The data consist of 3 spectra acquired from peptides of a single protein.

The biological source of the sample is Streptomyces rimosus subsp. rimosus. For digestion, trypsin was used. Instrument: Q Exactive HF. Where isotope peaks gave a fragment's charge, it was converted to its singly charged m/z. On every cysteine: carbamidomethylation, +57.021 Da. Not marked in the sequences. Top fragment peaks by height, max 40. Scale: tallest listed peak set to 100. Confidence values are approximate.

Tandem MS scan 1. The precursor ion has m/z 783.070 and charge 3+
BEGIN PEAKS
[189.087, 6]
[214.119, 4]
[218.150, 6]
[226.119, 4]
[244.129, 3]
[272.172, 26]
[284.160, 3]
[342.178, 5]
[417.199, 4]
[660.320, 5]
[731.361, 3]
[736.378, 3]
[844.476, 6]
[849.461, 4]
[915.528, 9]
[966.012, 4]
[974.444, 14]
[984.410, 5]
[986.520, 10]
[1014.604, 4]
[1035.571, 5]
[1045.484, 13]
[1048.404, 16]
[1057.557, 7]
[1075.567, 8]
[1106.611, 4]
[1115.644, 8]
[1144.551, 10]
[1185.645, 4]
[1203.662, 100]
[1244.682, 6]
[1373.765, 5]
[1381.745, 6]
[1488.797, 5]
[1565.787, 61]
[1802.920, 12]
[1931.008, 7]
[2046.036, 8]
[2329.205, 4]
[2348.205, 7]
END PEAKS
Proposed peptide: TSLDKDAQDAVPAGAGRPEIHAK
ID confidence: confident
Also possible: n/a
Identified fragments:
BEGIN PEAKS
[189.087, 6] b2
[214.119, 4] n/a
[218.150, 6] y2
[226.119, 4] int(PAG)
[244.129, 3] int(DK)
[272.172, 26] n/a
[284.160, 3] b3-H2O
[342.178, 5] n/a
[417.199, 4] b4
[660.320, 5] b6
[731.361, 3] b7
[736.378, 3] n/a
[844.476, 6] n/a
[849.461, 4] n/a
[915.528, 9] n/a
[966.012, 4] y19^2
[974.444, 14] b9
[984.410, 5] n/a
[986.520, 10] n/a
[1014.604, 4] n/a
[1035.571, 5] y10
[1045.484, 13] b10
[1048.404, 16] n/a
[1057.557, 7] n/a
[1075.567, 8] n/a
[1106.611, 4] y11
[1115.644, 8] n/a
[1144.551, 10] b11
[1185.645, 4] y12-H2O
[1203.662, 100] y12
[1244.682, 6] n/a
[1373.765, 5] y14
[1381.745, 6] n/a
[1488.797, 5] y15
[1565.787, 61] n/a
[1802.920, 12] y18
[1931.008, 7] y19
[2046.036, 8] y20
[2329.205, 4] n/a
[2348.205, 7] n/a
END PEAKS

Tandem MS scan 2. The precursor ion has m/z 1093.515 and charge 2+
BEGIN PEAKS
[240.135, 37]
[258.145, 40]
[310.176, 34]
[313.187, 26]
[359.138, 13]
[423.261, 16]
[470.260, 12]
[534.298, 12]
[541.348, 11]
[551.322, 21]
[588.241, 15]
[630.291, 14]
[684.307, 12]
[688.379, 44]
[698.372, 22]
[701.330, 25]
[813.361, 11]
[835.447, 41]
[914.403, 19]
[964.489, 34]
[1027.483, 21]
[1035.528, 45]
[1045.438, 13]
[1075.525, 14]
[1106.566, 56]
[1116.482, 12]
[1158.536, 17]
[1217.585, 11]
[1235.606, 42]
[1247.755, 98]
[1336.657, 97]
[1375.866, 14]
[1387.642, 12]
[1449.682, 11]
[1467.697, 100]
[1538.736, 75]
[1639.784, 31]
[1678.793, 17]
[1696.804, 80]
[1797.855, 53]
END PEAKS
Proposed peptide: LSGMTGTAMTEAAEFHQIYK
ID confidence: confident
Also possible: n/a
Identified fragments:
BEGIN PEAKS
[240.135, 37] b3-H2O
[258.145, 40] b3
[310.176, 34] y2
[313.187, 26] n/a
[359.138, 13] n/a
[423.261, 16] y3
[470.260, 12] n/a
[534.298, 12] y4-NH3
[541.348, 11] n/a
[551.322, 21] y4
[588.241, 15] n/a
[630.291, 14] b7-H2O
[684.307, 12] n/a
[688.379, 44] y5
[698.372, 22] n/a
[701.330, 25] b8-H2O
[813.361, 11] n/a
[835.447, 41] y6
[914.403, 19] n/a
[964.489, 34] y7
[1027.483, 21] n/a
[1035.528, 45] y8
[1045.438, 13] n/a
[1075.525, 14] n/a
[1106.566, 56] y9
[1116.482, 12] n/a
[1158.536, 17] n/a
[1217.585, 11] n/a
[1235.606, 42] y10
[1247.755, 98] n/a
[1336.657, 97] y11
[1375.866, 14] n/a
[1387.642, 12] n/a
[1449.682, 11] y12-H2O
[1467.697, 100] y12
[1538.736, 75] y13
[1639.784, 31] y14
[1678.793, 17] y15-H2O
[1696.804, 80] y15
[1797.855, 53] y16
END PEAKS

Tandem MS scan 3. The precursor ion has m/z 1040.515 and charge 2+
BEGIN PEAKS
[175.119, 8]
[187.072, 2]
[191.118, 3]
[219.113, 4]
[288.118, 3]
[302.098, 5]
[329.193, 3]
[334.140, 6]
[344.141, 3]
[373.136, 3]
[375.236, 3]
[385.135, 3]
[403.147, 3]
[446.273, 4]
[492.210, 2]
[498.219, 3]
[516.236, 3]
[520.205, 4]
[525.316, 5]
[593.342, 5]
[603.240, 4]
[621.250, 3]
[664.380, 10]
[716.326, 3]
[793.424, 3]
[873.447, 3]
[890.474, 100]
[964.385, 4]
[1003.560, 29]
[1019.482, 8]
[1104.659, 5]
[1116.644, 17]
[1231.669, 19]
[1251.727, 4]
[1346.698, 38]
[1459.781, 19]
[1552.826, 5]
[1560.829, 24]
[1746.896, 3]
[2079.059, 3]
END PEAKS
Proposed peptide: FADGETLDDLLPEAFATVR
ID confidence: confident
Also possible: n/a
Identified fragments:
BEGIN PEAKS
[175.119, 8] y1
[187.072, 2] int(AD)
[191.118, 3] a2
[219.113, 4] b2
[288.118, 3] int(GET)
[302.098, 5] int(DGE)
[329.193, 3] n/a
[334.140, 6] b3
[344.141, 3] n/a
[373.136, 3] int(ADGE)
[375.236, 3] y3
[385.135, 3] n/a
[403.147, 3] int(DGET)
[446.273, 4] y4
[492.210, 2] a5
[498.219, 3] n/a
[516.236, 3] n/a
[520.205, 4] b5
[525.316, 5] n/a
[593.342, 5] y5
[603.240, 4] b6-H2O
[621.250, 3] b6
[664.380, 10] y6
[716.326, 3] b7-H2O
[793.424, 3] y7
[873.447, 3] y8-NH3
[890.474, 100] y8
[964.385, 4] b9
[1003.560, 29] y9
[1019.482, 8] n/a
[1104.659, 5] n/a
[1116.644, 17] y10
[1231.669, 19] y11
[1251.727, 4] n/a
[1346.698, 38] y12
[1459.781, 19] y13
[1552.826, 5] n/a
[1560.829, 24] y14
[1746.896, 3] y16
[2079.059, 3] n/a
END PEAKS

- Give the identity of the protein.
  Protein translocase subunit SecA (secA, A0ABY3Z7G9).

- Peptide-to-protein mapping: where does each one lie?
  FADGETLDDLLPEAFATVR (52-70), LSGMTGTAMTEAAEFHQIYK (379-398), TSLDKDAQDAVPAGAGRPEIHAK (858-880).

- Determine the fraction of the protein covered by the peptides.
  Coverage = 62/942 residues = 7%.